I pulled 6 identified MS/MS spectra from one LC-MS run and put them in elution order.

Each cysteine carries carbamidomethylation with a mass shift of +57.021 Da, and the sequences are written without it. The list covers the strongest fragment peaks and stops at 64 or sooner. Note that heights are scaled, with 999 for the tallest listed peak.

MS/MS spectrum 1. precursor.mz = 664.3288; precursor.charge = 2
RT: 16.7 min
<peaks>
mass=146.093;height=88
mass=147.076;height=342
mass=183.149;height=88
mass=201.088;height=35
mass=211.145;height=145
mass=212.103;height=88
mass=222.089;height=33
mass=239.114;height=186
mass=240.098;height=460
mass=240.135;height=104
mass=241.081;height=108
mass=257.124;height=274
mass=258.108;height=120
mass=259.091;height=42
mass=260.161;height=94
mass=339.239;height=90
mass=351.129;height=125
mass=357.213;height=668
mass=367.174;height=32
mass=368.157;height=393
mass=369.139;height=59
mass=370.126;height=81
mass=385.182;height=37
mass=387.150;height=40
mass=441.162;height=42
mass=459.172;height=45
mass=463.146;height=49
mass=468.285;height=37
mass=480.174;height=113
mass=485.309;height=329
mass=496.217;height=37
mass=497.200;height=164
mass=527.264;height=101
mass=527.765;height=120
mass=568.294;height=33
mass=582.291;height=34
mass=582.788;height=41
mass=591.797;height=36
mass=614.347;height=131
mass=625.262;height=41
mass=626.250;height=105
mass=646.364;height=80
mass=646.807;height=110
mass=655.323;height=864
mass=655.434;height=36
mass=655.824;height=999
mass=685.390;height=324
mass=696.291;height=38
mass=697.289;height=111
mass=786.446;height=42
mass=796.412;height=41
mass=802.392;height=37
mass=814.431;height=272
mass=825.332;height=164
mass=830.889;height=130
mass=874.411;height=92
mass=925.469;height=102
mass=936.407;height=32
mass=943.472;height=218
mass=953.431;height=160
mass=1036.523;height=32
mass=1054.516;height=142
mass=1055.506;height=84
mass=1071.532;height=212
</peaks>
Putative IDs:
- QQQEEAEKPLQ, 99%
Calculated mass: 1326.6416 Da; Share of listed intensity explained: 82%; From protein: Myeloid differentiation primary response protein MyD88 (MYD88, Q99836); Location: 120-130
Fragment annotation:
- y1, 147.08
- int(PL-CO), 183.15
- int(EA), 201.09
- int(PL), 211.15
- b2-H2O, 239.11
- b2-NH3, 240.10
- int(EE-H2O), 241.08
- b2, 257.12
- int(QE), 258.11
- int(EE), 259.09
- y2, 260.16
- int(KPL), 339.24
- y3, 357.21
- b3-H2O, 367.17
- b3-NH3, 368.16
- int(QEE-H2O), 369.14
- b3, 385.18
- int(QEE), 387.15
- int(EEAE), 459.17
- y4-NH3, 468.29
- y4, 485.31
- b4-H2O, 496.22
- b4-NH3, 497.20
- y9-H2O++, 527.26
- y9-H2O++ isotope, 527.77
- b10-H2O++, 582.29
- b10-H2O++ isotope, 582.79
- y5, 614.35
- b5-H2O, 625.26
- prec-H2O++, 655.32
- prec-H2O++ isotope, 655.82
- y6, 685.39
- b6-H2O, 696.29
- y7-H2O, 796.41
- y7, 814.43
- b7-H2O, 825.33
- y8-H2O, 925.47
- y8, 943.47
- b8-H2O, 953.43
- y9-NH3, 1054.52
- y9, 1071.53

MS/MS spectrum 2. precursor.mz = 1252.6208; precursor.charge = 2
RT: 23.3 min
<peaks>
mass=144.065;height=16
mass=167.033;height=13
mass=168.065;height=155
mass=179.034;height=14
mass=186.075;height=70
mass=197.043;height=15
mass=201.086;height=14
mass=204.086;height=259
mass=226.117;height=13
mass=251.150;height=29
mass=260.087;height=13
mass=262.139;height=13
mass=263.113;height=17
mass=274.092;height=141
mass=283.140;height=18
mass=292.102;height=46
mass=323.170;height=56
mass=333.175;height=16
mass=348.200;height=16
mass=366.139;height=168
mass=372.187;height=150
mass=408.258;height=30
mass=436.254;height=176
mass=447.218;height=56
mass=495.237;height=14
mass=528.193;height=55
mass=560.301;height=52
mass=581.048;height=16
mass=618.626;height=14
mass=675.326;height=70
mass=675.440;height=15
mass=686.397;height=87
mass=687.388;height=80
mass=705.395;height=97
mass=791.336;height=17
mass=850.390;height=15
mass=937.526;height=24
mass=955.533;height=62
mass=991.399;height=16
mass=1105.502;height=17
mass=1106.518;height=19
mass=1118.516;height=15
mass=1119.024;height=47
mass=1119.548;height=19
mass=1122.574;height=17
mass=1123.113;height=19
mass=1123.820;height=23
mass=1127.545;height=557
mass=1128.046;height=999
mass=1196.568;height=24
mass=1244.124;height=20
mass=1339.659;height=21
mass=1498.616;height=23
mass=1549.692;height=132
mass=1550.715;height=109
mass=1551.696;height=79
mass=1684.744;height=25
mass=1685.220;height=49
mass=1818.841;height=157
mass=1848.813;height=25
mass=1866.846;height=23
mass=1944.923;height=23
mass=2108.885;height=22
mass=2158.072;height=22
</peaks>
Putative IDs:
- IHPPQIPATPPSYESVDDINADK, 90%
Calculated mass: 2503.2231 Da; Share of listed intensity explained: 56%; From protein: IST1 homolog (IST1, P53990); Location: 268-290
Fragment annotation:
- b2, 251.15
- y2, 262.14
- int(PPQ), 323.17
- y3, 333.18
- b3, 348.20
- int(PPQI), 436.25
- y4, 447.22
- y5, 560.30
- y6, 675.33
- b6, 686.40
- b9-H2O, 937.53
- b9, 955.53
- y10, 1105.50
- y21-NH3++, 1119.02
- y21++, 1127.55
- y21++ isotope, 1128.05
- y14, 1549.69
- y17, 1818.84
- b18, 1944.92

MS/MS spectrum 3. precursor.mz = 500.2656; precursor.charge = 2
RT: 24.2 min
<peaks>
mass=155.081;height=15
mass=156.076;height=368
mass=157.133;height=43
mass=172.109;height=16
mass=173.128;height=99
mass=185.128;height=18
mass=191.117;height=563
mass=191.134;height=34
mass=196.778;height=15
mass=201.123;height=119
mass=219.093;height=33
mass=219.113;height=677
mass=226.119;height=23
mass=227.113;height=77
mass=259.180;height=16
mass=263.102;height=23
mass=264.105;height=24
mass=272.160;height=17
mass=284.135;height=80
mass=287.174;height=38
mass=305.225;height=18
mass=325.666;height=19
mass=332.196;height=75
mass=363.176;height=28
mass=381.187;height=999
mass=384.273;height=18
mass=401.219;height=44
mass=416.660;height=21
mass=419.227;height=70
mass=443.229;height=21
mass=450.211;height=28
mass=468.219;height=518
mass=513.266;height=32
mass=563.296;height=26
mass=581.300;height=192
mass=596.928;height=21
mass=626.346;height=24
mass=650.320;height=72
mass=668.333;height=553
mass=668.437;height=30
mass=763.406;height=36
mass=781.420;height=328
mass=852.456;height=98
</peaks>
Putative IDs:
- FALSLSPGAH, 99%
Calculated mass: 998.5185 Da; Share of listed intensity explained: 93%; From protein: Myeloid differentiation primary response protein MyD88 (MYD88, Q99836); Location: 239-248
Fragment annotation:
- int(PG), 155.08
- y1, 156.08
- int(AL-CO), 157.13
- int(LS-CO), 173.13
- int(AL), 185.13
- a2, 191.12
- int(LS), 201.12
- b2, 219.11
- int(PGA), 226.12
- y2, 227.11
- int(ALS), 272.16
- y3, 284.14
- y7-H2O++, 325.67
- b3, 332.20
- y4-H2O, 363.18
- y4, 381.19
- b4-H2O, 401.22
- b4, 419.23
- y5-H2O, 450.21
- y5, 468.22
- y6-H2O, 563.30
- y6, 581.30
- y7-H2O, 650.32
- y7, 668.33
- y8-H2O, 763.41
- y8, 781.42
- y9, 852.46

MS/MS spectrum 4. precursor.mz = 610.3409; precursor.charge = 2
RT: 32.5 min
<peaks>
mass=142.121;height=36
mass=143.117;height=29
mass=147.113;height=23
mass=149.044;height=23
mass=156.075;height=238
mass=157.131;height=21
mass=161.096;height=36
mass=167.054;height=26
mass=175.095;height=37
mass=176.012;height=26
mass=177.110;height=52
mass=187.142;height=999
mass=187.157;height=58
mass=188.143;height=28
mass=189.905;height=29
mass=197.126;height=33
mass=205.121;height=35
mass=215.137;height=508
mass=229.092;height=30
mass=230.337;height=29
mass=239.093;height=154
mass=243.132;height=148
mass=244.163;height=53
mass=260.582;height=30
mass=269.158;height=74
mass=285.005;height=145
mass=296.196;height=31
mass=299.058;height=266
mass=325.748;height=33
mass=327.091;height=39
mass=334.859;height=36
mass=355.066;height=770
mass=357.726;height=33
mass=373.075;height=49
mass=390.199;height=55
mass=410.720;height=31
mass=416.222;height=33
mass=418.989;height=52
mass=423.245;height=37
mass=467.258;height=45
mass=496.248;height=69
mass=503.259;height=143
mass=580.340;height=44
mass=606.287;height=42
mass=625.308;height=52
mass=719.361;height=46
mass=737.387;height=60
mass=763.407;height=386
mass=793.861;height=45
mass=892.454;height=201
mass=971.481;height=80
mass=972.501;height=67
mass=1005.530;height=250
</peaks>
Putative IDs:
- TIIEFLSFLH, 99%
Calculated mass: 1218.6649 Da; Share of listed intensity explained: 52%; From protein: Galanin peptides (GAL, P22466); Location: 89-98
Fragment annotation:
- y1, 156.08
- a2, 187.14
- b2-H2O, 197.13
- b2, 215.14
- int(IE), 243.13
- y2, 269.16
- int(IEF), 390.20
- y3, 416.22
- y4, 503.26
- y6, 763.41
- y7, 892.45
- y8, 1005.53

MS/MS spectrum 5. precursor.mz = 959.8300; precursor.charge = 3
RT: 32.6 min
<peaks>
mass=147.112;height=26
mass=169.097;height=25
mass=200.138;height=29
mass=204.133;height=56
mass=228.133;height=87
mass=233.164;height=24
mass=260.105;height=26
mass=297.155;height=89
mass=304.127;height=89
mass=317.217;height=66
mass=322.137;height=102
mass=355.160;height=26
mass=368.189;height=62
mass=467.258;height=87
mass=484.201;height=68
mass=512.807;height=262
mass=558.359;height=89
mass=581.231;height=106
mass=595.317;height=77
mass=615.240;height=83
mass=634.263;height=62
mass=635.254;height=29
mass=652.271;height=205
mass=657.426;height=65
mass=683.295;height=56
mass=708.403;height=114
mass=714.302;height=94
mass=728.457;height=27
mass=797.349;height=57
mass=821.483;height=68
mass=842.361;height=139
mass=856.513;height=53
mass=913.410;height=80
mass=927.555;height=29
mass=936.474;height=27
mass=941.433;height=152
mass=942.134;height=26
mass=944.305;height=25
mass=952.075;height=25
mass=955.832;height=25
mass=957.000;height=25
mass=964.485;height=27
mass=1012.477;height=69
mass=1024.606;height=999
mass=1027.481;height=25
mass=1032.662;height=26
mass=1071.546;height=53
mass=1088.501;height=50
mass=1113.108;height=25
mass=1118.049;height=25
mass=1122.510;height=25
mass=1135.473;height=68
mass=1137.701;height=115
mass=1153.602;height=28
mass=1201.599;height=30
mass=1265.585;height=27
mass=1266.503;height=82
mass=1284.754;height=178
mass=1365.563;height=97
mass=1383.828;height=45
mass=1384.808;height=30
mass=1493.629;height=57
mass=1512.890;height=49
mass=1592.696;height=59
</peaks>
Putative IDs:
- SSFMQAPEQEMVQVFIPAQAVGAIIGK via the M+1 peak, 90%
Calculated mass: 2875.4612 Da; Share of listed intensity explained: 70%; From protein: Insulin-like growth factor 2 mRNA-binding protein 1 (IGF2BP1, Q9NZI8); Location: 397-423
Fragment annotation:
- y1, 147.11
- int(AP), 169.10
- int(VQ-CO), 200.14
- y2, 204.13
- int(VQ), 228.13
- int(MQ), 260.11
- int(QAP), 297.16
- b3-H2O, 304.13
- y3, 317.22
- b3, 322.14
- int(PEQ), 355.16
- int(PAQA), 368.19
- int(PAQAV), 467.26
- int(PEQE), 484.20
- y11++, 512.81
- y6, 558.36
- b5, 581.23
- int(PEQEM), 615.24
- b6-H2O, 634.26
- b6, 652.27
- y7, 657.43
- y8, 728.46
- y9, 856.51
- y10, 927.56
- y11, 1024.61
- y21++, 1113.11
- b10, 1135.47
- y12, 1137.70
- b11, 1266.50
- y13, 1284.75
- b12, 1365.56
- y14, 1383.83
- b13, 1493.63
- b14, 1592.70

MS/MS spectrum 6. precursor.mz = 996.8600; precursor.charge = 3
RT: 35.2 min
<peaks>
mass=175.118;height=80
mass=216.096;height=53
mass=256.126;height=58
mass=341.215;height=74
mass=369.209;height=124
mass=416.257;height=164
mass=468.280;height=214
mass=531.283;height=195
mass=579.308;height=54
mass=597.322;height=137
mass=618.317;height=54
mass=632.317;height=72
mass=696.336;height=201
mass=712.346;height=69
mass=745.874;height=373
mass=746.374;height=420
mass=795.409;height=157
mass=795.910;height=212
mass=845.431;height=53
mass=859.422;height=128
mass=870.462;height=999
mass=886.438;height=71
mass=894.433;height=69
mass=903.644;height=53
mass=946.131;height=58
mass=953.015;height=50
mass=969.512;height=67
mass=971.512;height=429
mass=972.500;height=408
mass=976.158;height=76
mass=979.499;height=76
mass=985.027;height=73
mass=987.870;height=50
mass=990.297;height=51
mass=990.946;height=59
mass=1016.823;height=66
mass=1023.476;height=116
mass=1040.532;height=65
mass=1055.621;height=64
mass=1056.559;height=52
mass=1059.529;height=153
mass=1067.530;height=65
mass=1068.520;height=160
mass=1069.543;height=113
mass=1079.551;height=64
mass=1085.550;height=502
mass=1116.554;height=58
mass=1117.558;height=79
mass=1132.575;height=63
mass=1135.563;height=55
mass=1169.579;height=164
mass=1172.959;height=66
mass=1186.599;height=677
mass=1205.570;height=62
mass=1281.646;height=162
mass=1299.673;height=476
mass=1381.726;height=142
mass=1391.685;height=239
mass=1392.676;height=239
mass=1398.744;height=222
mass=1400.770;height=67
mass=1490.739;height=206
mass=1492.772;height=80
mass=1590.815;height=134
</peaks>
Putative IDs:
- TGPLVEDFLSGFQVVVLTNTPLEDQLR via the M+1 peak, 90%
Calculated mass: 2986.5652 Da; Share of listed intensity explained: 66%; From protein: Ubiquitin-like modifier-activating enzyme 1 (UBA1, P22314); Location: 148-174
Fragment annotation:
- y1, 175.12
- int(TN), 216.10
- b3, 256.13
- a4, 341.22
- b4, 369.21
- y3, 416.26
- b5, 468.28
- y4, 531.28
- b6-H2O, 579.31
- b6, 597.32
- b7, 712.35
- b8, 859.42
- y7, 870.46
- y8, 971.51
- b9, 972.50
- y19-NH3++, 1056.56
- b10, 1059.53
- y9-H2O, 1067.53
- y9-NH3, 1068.52
- y9, 1085.55
- b11, 1116.55
- b11 isotope, 1117.56
- y10-NH3, 1169.58
- y10, 1186.60
- y11, 1299.67
- y12-NH3, 1381.73
- b13, 1391.69
- b13 isotope, 1392.68
- y12, 1398.74
- b14, 1490.74

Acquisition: The sample was taken from Homo sapiens. Virotrap traps protein complexes inside HIV-1 GAG-based virus-like particles released from HEK293T cells, avoiding cell lysis. Particles were purified and analysed by LC-MS/MS for several GAG-bait fusions (A20 with and without TNF, FADD, MYD88, NEMO, RNF41, TANK) against 19 unrelated control experiments. Small-molecule targets were also trapped using a GAG-eDHFR bait with methotrexate-linked simvastatin, tamoxifen or reversine versus DMSO. The sample: strain: HEK293T; material: virus-like particles; genotype: GAG-MYD88 bait. Fragmentation technique: HCD.